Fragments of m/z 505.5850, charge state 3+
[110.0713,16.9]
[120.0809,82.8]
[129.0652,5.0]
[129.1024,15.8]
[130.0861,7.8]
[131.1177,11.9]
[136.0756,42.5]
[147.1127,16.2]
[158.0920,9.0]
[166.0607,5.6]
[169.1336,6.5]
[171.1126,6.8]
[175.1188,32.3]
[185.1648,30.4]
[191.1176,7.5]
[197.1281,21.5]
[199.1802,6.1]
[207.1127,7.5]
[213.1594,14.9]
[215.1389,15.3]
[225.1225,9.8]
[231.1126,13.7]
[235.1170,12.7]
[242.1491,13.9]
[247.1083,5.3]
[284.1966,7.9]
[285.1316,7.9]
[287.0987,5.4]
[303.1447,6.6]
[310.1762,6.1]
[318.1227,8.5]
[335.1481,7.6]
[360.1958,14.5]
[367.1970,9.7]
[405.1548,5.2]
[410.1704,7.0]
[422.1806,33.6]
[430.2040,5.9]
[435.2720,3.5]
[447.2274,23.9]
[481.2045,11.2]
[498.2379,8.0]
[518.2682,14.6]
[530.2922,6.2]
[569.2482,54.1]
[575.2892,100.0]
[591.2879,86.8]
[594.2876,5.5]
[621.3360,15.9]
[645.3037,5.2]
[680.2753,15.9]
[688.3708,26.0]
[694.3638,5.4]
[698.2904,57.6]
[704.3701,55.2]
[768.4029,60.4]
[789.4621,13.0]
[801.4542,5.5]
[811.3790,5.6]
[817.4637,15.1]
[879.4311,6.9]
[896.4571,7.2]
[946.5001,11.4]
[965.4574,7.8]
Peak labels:
- y1 +R, 175.1188
- y2 +C(cam), 335.1481
- y3 +S, 422.1806
- y4 +F, 569.2482
- y4 2+, 285.1316
- y5 +E, 698.2904
- y6 +L, 811.3790
- b5, 591.2879
- b6 +L, 704.3701
- b7 +L, 817.4637
- b8 +E, 946.5001
- y1-NH3, 158.0920
- y2-NH3, 318.1227
- y3-NH3, 405.1548
- y5-H2O, 680.2753
- b2-NH3, 303.1447
- a7, 789.4621
- immonium F, 120.0809
- immonium Y, 136.0756
Proposed peptide: YRVGDLLEFSC(cam)R
How sure: 99%
Lower-ranked matches: none
Modified residues: carbamidomethylation on C11; Elemental formula: C66H103N19O20S; Monoisotopic mass: 1513.7347 Da; Error: -1.0 ppm; Explained intensity: 47%; Observed mass: 1513.733 Da
Probably co-isolated: LVAYYTLIGASGQR, charge 3, m/z 504.61; its peaks: b2 213.1594, b3 284.1966, y3 360.1958, y4 447.2274, y5 518.2682, y6 575.2892, y7 688.3708, y8 801.4542

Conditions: The proteins underwent trypsin digestion. Analysis was carried out on Q Exactive Plus.